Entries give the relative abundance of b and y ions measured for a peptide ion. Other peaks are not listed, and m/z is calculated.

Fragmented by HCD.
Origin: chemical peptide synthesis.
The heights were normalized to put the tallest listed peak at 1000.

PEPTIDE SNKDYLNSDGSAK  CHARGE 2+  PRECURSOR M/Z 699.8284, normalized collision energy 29
Mz = 1069.480; height = 1000; ann = y10,
Mz = 599.291; height = 764; ann = y11(2+),
Mz = 954.453; height = 656; ann = y9,
Mz = 678.305; height = 537; ann = y7,
Mz = 791.389; height = 499; ann = y8,
Mz = 362.203; height = 408; ann = y4,
Mz = 445.204; height = 363; ann = b4,
Mz = 564.262; height = 271; ann = y6,
Mz = 1197.575; height = 169; ann = y11,
Mz = 656.312; height = 162; ann = y12(2+),
Mz = 147.113; height = 146; ann = y1,
Mz = 608.267; height = 146; ann = b5,
Mz = 202.082; height = 135; ann = b2,
Mz = 721.352; height = 121; ann = b6,
Mz = 477.230; height = 113; ann = y5,
Mz = 1037.453; height = 90; ann = b9,
Mz = 218.150; height = 89; ann = y2,
Mz = 330.177; height = 80; ann = b3,
Mz = 1252.544; height = 50; ann = b12,
Mz = 305.182; height = 48; ann = y3,
Mz = 835.394; height = 45; ann = b7,
Mz = 1181.507; height = 34; ann = b11

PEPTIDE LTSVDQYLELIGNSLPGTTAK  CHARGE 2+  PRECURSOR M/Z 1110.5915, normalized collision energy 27
Mz = 945.500; height = 1000; ann = y10,
Mz = 574.320; height = 1000; ann = y6,
Mz = 1058.584; height = 384; ann = y11,
Mz = 1300.711; height = 286; ann = y13,
Mz = 1413.795; height = 271; ann = y14,
Mz = 1171.668; height = 212; ann = y12,
Mz = 1162.599; height = 203; ann = b10,
Mz = 888.479; height = 172; ann = y9,
Mz = 1049.515; height = 151; ann = b9,
Mz = 1275.683; height = 118; ann = b11,
Mz = 1576.858; height = 105; ann = y15,
Mz = 807.388; height = 99; ann = b7,
Mz = 687.404; height = 95; ann = y7,
Mz = 215.139; height = 74; ann = b2,
Mz = 644.325; height = 71; ann = b6,
Mz = 147.113; height = 62; ann = y1

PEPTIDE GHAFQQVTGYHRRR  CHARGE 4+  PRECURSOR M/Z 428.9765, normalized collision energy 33
Mz = 473.260; height = 1000; ann = y7(2+),
Mz = 175.119; height = 351; ann = y1,
Mz = 266.125; height = 318; ann = b3,
Mz = 522.794; height = 257; ann = y8(2+),
Mz = 195.088; height = 223; ann = b2,
Mz = 413.193; height = 199; ann = b4,
Mz = 541.252; height = 197; ann = b5,
Mz = 422.736; height = 161; ann = y6(2+),
Mz = 669.310; height = 129; ann = b6,
Mz = 271.130; height = 83; ann = b5(2+),
Mz = 586.823; height = 82; ann = y9(2+),
Mz = 315.842; height = 80; ann = y7(3+),
Mz = 312.694; height = 24; ann = y4(2+),
Mz = 434.238; height = 20; ann = y10(3+),
Mz = 394.225; height = 17; ann = y5(2+)

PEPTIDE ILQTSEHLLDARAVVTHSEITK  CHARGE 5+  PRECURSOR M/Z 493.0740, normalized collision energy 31
Mz = 437.917; height = 1000; ann = y12(3+),
Mz = 656.373; height = 330; ann = y12(2+),
Mz = 703.043; height = 314; ann = y19(3+),
Mz = 147.113; height = 256; ann = y1,
Mz = 577.319; height = 215; ann = y5,
Mz = 227.175; height = 182; ann = b2,
Mz = 597.336; height = 177; ann = y16(3+),
Mz = 770.428; height = 126; ann = y14(2+),
Mz = 248.160; height = 121; ann = y2,
Mz = 476.260; height = 120; ann = y13(3+),
Mz = 669.360; height = 110; ann = y18(3+),
Mz = 826.970; height = 88; ann = y15(2+),
Mz = 357.693; height = 83; ann = y6(2+),
Mz = 640.350; height = 53; ann = y17(3+),
Mz = 815.426; height = 52; ann = y7,
Mz = 361.245; height = 44; ann = y3,
Mz = 551.649; height = 43; ann = y15(3+),
Mz = 490.287; height = 39; ann = y4,
Mz = 513.954; height = 36; ann = y14(3+),
Mz = 414.238; height = 31; ann = y11(3+)

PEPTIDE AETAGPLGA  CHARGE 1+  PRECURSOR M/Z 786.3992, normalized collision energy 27
Mz = 357.213; height = 1000; ann = y4,
Mz = 414.235; height = 899; ann = y5,
Mz = 640.330; height = 278; ann = b7,
Mz = 485.272; height = 259; ann = y6,
Mz = 586.320; height = 230; ann = y7,
Mz = 430.193; height = 80; ann = b5,
Mz = 201.087; height = 78; ann = b2,
Mz = 373.172; height = 48; ann = b4,
Mz = 527.246; height = 46; ann = b6,
Mz = 302.135; height = 45; ann = b3,
Mz = 260.160; height = 43; ann = y3

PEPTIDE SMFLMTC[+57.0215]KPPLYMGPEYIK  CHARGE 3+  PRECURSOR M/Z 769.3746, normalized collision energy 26
Mz = 914.446; height = 1000; ann = y15(2+),
Mz = 848.925; height = 659; ann = y14(2+),
Mz = 366.148; height = 613; ann = b3,
Mz = 970.988; height = 508; ann = y16(2+),
Mz = 1307.670; height = 485; ann = y11,
Mz = 219.080; height = 422; ann = b2,
Mz = 1044.522; height = 398; ann = y17(2+),
Mz = 654.339; height = 283; ann = y11(2+),
Mz = 706.377; height = 269; ann = y6,
Mz = 1000.481; height = 256; ann = y8,
Mz = 479.232; height = 251; ann = b4,
Mz = 798.402; height = 243; ann = y13(2+),
Mz = 718.386; height = 199; ann = y12(2+),
Mz = 837.417; height = 185; ann = y7,
Mz = 147.113; height = 91; ann = y1,
Mz = 649.356; height = 79; ann = y5,
Mz = 610.273; height = 70; ann = b5,
Mz = 1210.618; height = 63; ann = y10,
Mz = 735.353; height = 32; ann = b12(2+),
Mz = 423.260; height = 31; ann = y3,
Mz = 260.197; height = 30; ann = y2,
Mz = 605.812; height = 22; ann = y10(2+)

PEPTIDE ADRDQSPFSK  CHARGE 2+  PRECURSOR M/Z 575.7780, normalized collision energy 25
Mz = 482.746; height = 1000; ann = y8(2+),
Mz = 917.411; height = 721; ann = b8,
Mz = 234.145; height = 702; ann = y2,
Mz = 673.290; height = 543; ann = b6,
Mz = 1004.443; height = 458; ann = b9,
Mz = 478.266; height = 438; ann = y4,
Mz = 458.199; height = 427; ann = b4,
Mz = 147.113; height = 360; ann = y1,
Mz = 693.357; height = 254; ann = y6,
Mz = 502.725; height = 161; ann = b9(2+),
Mz = 586.258; height = 154; ann = b5,
Mz = 459.209; height = 136; ann = b8(2+),
Mz = 565.298; height = 127; ann = y5,
Mz = 385.675; height = 120; ann = b7(2+),
Mz = 808.384; height = 73; ann = y7,
Mz = 381.213; height = 61; ann = y3,
Mz = 343.172; height = 56; ann = b3,
Mz = 540.259; height = 33; ann = y9(2+),
Mz = 337.149; height = 27; ann = b6(2+),
Mz = 187.071; height = 24; ann = b2,
Mz = 770.343; height = 22; ann = b7

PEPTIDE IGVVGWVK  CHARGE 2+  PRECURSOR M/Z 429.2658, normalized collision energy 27
Mz = 744.440; height = 1000; ann = y7,
Mz = 588.350; height = 441; ann = y5,
Mz = 489.282; height = 310; ann = y4,
Mz = 687.419; height = 240; ann = y6,
Mz = 171.113; height = 214; ann = b2,
Mz = 270.181; height = 124; ann = b3,
Mz = 246.181; height = 70; ann = y2,
Mz = 147.113; height = 44; ann = y1,
Mz = 432.261; height = 36; ann = y3,
Mz = 344.213; height = 26; ann = y6(2+),
Mz = 369.250; height = 9; ann = b4,
Mz = 294.679; height = 6; ann = y5(2+),
Mz = 612.350; height = 6; ann = b6,
Mz = 711.419; height = 2; ann = b7,
Mz = 426.271; height = 2; ann = b5

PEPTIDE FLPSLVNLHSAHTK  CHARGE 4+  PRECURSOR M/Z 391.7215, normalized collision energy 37
Mz = 543.289; height = 1000; ann = y5,
Mz = 147.113; height = 970; ann = y1,
Mz = 248.160; height = 853; ann = y2,
Mz = 680.347; height = 691; ann = y6,
Mz = 385.219; height = 521; ann = y3,
Mz = 907.474; height = 416; ann = y8,
Mz = 340.677; height = 400; ann = y6(2+),
Mz = 261.160; height = 369; ann = b2,
Mz = 456.257; height = 332; ann = y4,
Mz = 793.432; height = 242; ann = y7,
Mz = 503.775; height = 221; ann = y9(2+),
Mz = 1006.543; height = 208; ann = y9,
Mz = 445.245; height = 177; ann = b4,
Mz = 454.241; height = 141; ann = y8(2+),
Mz = 511.295; height = 129; ann = b9(2+)